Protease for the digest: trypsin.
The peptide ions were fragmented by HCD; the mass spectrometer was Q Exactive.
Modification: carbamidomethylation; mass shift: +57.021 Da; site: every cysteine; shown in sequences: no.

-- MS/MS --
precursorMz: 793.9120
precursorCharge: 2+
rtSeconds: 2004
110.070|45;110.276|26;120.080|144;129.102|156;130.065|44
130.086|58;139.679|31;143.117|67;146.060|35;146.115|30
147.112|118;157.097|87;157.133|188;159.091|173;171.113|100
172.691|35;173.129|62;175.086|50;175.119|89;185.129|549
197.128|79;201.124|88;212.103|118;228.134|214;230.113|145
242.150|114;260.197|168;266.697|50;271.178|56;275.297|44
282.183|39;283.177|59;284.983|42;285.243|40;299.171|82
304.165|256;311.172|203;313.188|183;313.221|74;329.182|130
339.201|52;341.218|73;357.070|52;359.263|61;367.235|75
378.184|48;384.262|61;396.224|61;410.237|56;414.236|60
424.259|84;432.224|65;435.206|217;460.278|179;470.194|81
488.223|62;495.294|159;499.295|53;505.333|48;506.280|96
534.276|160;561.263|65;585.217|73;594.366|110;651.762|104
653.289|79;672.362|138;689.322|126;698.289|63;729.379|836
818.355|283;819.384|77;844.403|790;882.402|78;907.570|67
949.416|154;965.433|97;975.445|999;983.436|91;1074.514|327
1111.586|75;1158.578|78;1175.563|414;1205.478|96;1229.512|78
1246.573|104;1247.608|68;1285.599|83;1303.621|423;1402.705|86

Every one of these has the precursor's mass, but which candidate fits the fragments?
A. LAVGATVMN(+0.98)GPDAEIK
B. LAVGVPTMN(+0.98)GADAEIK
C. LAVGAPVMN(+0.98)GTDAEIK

The peptide is LAVGATVMN(+0.98)GPDAEIK (A).

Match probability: 99%
Explained peaks: y(1)-H2O 129.10; y(1)-NH3 130.09; internal-AV-CO 143.12; y(1) 147.11; internal-VG 157.10; a(2) 157.13; internal-AV 171.11; internal-TV-CO 173.13; b(2) 185.13; internal-TV 201.12; internal-GAT-H2O 212.10; internal-AVG 228.13; internal-GAT 230.11; y(2) 260.20; internal-AVGA 299.17; a(4) 313.22; internal-VGAT 329.18; b(4) 341.22; y(4) 460.28; y(9)++ 488.22; b(6)-H2O 495.29; b(7)-H2O 594.37; y(6) 672.36; y(7) 729.38; y(8) 844.40; y(9) 975.45; y(10) 1074.51; y(11) 1175.56; y(13)-H2O 1285.60; y(13) 1303.62; y(14) 1402.71